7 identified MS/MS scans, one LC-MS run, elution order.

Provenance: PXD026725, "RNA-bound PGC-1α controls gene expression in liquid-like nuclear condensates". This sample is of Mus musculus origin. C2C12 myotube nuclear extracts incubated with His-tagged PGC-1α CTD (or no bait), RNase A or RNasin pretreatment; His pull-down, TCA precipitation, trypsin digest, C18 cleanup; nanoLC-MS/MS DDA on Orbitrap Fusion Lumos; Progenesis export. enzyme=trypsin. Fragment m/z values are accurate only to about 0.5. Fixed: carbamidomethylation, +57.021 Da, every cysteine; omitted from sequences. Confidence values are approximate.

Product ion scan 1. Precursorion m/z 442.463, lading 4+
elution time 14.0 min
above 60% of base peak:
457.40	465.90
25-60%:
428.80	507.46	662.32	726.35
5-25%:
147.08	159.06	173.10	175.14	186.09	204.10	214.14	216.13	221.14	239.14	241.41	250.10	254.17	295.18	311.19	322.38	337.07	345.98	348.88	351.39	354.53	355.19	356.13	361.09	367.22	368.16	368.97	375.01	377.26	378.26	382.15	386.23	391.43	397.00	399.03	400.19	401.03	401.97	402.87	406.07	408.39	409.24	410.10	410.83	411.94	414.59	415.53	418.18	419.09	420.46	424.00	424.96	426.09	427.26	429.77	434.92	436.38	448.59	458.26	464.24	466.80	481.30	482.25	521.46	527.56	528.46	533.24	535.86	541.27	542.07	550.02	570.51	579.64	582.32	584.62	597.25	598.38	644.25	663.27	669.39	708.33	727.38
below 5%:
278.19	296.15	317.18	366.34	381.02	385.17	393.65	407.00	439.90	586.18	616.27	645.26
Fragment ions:
- 147.08: y1
- 204.10: y2
- 367.22: y3
- 368.16: y3 isotope
- 400.19: b8^2
- 428.80: b9^2
- 457.40: b10^2
- 481.30: y4
- 521.46: b11^2
- 550.02: b12^2
- 582.32: y5
- 669.39: y6
- 708.33: y7-H2O
- 726.35: y7
- 727.38: y7 isotope
Proposed sequence: NRGNRGSGGGQGSTNYGK
Assignment confidence: 0.99
Theoretical neutral mass: 1765.8204 Da; Intensity explained: 28%; Species: Mus musculus; Precursor neutral mass: 1765.823 Da; Residues the ladder does not order: N1-G8

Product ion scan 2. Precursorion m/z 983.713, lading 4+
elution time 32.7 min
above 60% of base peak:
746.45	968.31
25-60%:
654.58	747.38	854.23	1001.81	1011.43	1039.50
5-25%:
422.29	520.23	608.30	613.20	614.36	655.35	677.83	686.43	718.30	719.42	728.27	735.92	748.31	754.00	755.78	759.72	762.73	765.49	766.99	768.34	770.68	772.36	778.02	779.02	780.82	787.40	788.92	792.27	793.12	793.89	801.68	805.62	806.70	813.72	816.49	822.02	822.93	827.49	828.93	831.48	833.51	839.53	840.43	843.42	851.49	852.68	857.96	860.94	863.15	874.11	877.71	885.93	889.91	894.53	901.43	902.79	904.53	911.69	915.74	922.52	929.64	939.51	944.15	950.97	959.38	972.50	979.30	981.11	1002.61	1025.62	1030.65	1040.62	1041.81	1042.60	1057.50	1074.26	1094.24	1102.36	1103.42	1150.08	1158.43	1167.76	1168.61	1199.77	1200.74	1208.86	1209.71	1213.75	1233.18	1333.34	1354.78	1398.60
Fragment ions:
- 654.58: y17^3
- 746.45: b6
- 747.38: b6 isotope
- 843.42: b7
- 981.11: y17^2
- 1039.50: b9
- 1040.62: b9 isotope
- 1074.26: y19^2
- 1354.78: y24^2
Proposed sequence: RPQYSNPPVQGEVM(+15.99)EGADNQGAGEQGRPVRQNMYR
Assignment confidence: 0.85
Close rivals: RPQYSNPPVQGEVMEGADNQGAGEQGRPVRQNM(+15.99)YR (0.05)
The site of the modification is ambiguous.
Theoretical neutral mass: 3930.8238 Da; Intensity explained: 15%; Species: Mus musculus; Precursor neutral mass: 3930.823 Da; Residues the ladder does not order: R1-N6, P8-V9, Q10-G11, E12-G16, A17-D18, N19-R35

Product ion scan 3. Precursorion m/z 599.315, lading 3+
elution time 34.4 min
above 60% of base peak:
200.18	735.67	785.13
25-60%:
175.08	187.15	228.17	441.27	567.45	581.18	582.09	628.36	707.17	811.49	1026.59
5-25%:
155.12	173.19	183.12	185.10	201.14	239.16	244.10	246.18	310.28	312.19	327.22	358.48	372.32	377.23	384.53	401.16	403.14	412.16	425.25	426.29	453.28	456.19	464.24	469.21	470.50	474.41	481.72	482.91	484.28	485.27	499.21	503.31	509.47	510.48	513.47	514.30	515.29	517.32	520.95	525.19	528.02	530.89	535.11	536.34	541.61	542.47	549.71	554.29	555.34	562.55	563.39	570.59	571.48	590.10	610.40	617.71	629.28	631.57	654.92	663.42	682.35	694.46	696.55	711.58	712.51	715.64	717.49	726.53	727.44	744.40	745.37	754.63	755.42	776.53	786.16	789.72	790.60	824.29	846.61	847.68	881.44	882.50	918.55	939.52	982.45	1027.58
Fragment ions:
- 175.08: y1
- 200.18: a2
- 228.17: b2
- 312.19: y2
- 327.22: b3
- 441.27: y3
- 453.28: b5-H2O
- 536.34: y4-H2O
- 554.29: y4
- 570.59: y9^2
- 663.42: y11^2
- 682.35: y5
- 707.17: y12^2
- 735.67: y13^2
- 785.13: y14^2
- 811.49: y6 or b15^2
- 939.52: y7
- 1026.59: y8
- 1027.58: y8 isotope
Proposed sequence: NLVGSEGLSKEQLEHR
Assignment confidence: 0.99
Theoretical neutral mass: 1794.9224 Da; Intensity explained: 32%; Species: Mus musculus; Precursor neutral mass: 1794.923 Da; Residues the ladder does not order: N1-L2, E6-G7, K10-E11

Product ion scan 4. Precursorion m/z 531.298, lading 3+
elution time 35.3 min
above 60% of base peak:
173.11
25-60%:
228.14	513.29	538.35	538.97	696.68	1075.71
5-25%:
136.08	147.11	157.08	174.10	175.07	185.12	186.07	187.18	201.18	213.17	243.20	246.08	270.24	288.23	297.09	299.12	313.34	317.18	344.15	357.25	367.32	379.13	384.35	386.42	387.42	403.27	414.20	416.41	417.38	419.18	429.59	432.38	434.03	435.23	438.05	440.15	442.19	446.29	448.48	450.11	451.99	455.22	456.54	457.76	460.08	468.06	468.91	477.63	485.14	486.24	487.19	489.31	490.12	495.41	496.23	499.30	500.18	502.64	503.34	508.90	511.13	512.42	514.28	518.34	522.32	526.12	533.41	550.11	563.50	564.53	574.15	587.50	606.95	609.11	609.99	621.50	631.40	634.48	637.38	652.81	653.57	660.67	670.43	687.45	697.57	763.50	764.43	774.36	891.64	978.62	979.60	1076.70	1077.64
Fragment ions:
- 173.11: a2
- 175.07: y1
- 201.18: b2
- 288.23: y2 or b3
- 357.25: b4-H2O
- 416.41: y3
- 446.29: b5 or y7^2
- 499.30: b6-H2O
- 502.64: y14^3
- 538.35: y9^2
- 563.50: y4
- 574.15: y10^2
- 634.48: y5
- 652.81: b13^2 or y12^2
- 687.45: y13-H2O^2
- 696.68: y13^2
- 763.50: y6
- 764.43: y6 isotope
- 891.64: y7
- 978.62: y8
- 979.60: y8 isotope
- 1075.71: y9
- 1076.70: y9 isotope
Proposed sequence: SISSAAPSKEAFKIR
Assignment confidence: 0.99
Theoretical neutral mass: 1590.8730 Da; Intensity explained: 41%; Species: Mus musculus; Precursor neutral mass: 1590.872 Da; Residues the ladder does not order: S3-A5, K13-I14

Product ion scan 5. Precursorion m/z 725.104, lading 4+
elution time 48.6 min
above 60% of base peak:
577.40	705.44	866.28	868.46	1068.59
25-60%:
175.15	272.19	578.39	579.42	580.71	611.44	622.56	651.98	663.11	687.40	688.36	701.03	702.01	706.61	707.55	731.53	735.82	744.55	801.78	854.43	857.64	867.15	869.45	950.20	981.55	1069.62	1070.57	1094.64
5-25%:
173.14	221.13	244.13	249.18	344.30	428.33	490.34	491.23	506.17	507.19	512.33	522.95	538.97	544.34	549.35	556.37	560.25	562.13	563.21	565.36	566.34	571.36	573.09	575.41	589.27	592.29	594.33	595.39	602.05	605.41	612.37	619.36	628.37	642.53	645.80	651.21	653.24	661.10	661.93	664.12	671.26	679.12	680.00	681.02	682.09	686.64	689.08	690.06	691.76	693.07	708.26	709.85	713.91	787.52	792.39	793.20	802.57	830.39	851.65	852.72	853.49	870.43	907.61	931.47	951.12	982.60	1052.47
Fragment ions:
- 175.15: y1
- 272.19: y2-H2O
- 428.33: b4
- 490.34: y4
- 577.40: y5
- 701.03: b13^2
- 705.44: y6
- 706.61: y6 isotope
- 744.55: b14^2
- 801.78: b15^2
- 866.28: b16^2
- 868.46: y7
- 869.45: y7 isotope
- 981.55: y8
- 982.60: y8 isotope
- 1068.59: y9
- 1069.62: y9 isotope
Proposed sequence: KALDYVQDHSSGVSNEVSIYQSSIDR
Assignment confidence: 0.99
Theoretical neutral mass: 2896.3839 Da; Intensity explained: 32%; Precursor neutral mass: 2896.387 Da; Residues the ladder does not order: K1-D4, Y5-V13, S23-D25

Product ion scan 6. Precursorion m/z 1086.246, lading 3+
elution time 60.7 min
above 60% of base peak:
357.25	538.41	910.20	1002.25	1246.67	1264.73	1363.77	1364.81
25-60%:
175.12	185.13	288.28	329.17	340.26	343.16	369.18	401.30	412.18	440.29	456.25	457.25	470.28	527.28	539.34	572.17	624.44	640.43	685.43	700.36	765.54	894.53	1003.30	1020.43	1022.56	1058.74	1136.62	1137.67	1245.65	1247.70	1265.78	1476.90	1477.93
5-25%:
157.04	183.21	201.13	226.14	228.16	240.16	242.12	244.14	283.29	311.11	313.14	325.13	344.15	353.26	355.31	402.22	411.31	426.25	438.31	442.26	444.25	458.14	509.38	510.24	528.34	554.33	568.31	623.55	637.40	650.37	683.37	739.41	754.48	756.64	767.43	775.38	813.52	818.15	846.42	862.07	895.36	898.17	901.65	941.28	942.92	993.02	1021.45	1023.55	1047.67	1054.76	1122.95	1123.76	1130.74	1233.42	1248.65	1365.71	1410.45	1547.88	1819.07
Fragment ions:
- 175.12: y1
- 201.13: a2 or y3^2
- 288.28: y2
- 329.17: a3
- 340.26: b3-NH3
- 357.25: b3
- 401.30: y3
- 470.28: b4
- 538.41: y4
- 637.40: y5
- 685.43: b7
- 765.54: y6
- 813.52: b8
- 818.15: y14^2
- 894.53: y7
- 895.36: y7 isotope
- 910.20: y16^2
- 1002.25: y18^2
- 1022.56: y8
- 1023.55: y8 isotope
- 1058.74: y19^2
- 1130.74: y21^2
- 1136.62: y9
- 1137.67: y9 isotope
- 1246.67: b25^2
- 1264.73: y10
- 1265.78: y10 isotope
- 1363.77: y11
- 1364.81: y11 isotope
- 1476.90: y12
- 1477.93: y12 isotope
- 1547.88: y13
- 1819.07: y16
Proposed sequence: LDQLSGAQLAGSLPSPSSAIVQNQEQVHLLR
Assignment confidence: 0.99
Theoretical neutral mass: 3255.7212 Da; Intensity explained: 47%; Species: Mus musculus; Precursor neutral mass: 3255.716 Da; Residues the ladder does not order: L1-Q3, S5-A7, L9-A10, G11-S12, P14-S15, P16-S17

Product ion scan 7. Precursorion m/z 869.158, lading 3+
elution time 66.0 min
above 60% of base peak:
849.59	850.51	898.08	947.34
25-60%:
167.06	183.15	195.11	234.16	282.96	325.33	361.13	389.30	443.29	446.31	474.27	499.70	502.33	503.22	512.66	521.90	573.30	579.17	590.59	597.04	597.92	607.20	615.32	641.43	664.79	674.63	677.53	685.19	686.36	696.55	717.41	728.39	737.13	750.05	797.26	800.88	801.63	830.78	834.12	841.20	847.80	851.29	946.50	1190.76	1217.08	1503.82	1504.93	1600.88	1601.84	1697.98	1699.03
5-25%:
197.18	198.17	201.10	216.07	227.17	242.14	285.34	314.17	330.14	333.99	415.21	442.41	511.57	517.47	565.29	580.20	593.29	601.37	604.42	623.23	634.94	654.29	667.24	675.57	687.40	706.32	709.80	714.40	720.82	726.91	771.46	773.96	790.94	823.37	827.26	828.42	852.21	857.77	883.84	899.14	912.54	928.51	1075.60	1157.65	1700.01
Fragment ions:
- 197.18: b2
- 216.07: y2-H2O
- 234.16: y2
- 446.31: y4
- 502.33: y14^3
- 601.37: b6
- 654.29: y12^2
- 674.63: y6
- 714.40: b7
- 800.88: y15^2
- 849.59: y16^2
- 898.08: y17^2
- 946.50: y18^2
- 1503.82: y14
- 1504.93: y14 isotope
- 1600.88: y15
- 1601.84: y15 isotope
- 1697.98: y16
- 1699.03: y16 isotope
Proposed sequence: VPGSFLLPPPPPVARPVPLPMPDSK
Assignment confidence: 0.99
Theoretical neutral mass: 2604.4502 Da; Intensity explained: 25%; Species: Mus musculus; Precursor neutral mass: 2604.452 Da; Residues the ladder does not order: V1-P2, G3-L6, P12-V13, A14-L19, P20-M21, P22-D23, S24-K25